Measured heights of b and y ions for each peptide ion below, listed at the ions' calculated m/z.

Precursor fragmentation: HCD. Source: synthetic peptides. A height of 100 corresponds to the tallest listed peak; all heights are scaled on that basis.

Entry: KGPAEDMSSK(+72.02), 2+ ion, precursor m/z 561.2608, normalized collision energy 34
186.124 66 b2
283.176 22 b3
306.166 100 y2

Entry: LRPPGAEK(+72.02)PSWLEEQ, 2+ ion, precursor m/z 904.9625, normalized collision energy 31
147.076 100 y1
270.192 52 b2
276.119 42 y2
405.162 5 y3
461.261 13 b8++
509.788 14 b9++
518.246 14 y4
521.319 4 b5
592.357 1 b6
646.343 39 b11++
702.885 15 b12++
704.325 9 y5
721.399 19 b7
767.407 10 b13++
791.357 3 y6
831.928 3 b14++
848.420 15 y14++
888.410 27 y7
921.515 81 b8
1018.568 4 b9
1105.600 36 b10
1288.606 7 y10
1291.679 26 b11
1404.763 17 b12
1533.806 43 b13
1539.733 14 y13
1662.849 5 b14

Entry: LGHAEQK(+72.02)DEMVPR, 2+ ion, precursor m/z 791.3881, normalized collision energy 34
175.119 16 y1
272.172 44 y2
308.172 60 b3
371.240 11 y3
379.209 25 b4
502.281 13 y4
508.251 10 b5
631.323 30 y5
636.310 7 b6
706.335 50 y11++
734.846 17 y12++
746.350 20 y6
836.426 5 b7
946.466 28 y7
951.453 6 b8
1074.525 37 y8
1080.496 7 b9
1203.567 73 y9
1211.536 9 b10
1274.604 100 y10
1310.604 6 b11
1411.663 2 y11

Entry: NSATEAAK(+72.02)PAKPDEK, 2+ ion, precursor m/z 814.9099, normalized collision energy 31
147.113 40 y1
202.082 78 b2
273.119 29 b3
276.155 54 y2
374.167 8 b4
423.204 2 b8++
488.235 98 y4
503.210 10 b5
574.247 4 b6
616.330 20 y5
645.284 12 b7
678.854 23 y12++
687.367 32 y6
784.420 100 y7
845.400 3 b8
942.453 5 b9
984.536 25 y8
1013.490 2 b10
1055.573 7 y9
1126.610 28 y10
1141.585 4 b11
1255.653 10 y11
1356.701 1 y12
1427.738 2 y13
1482.707 5 b14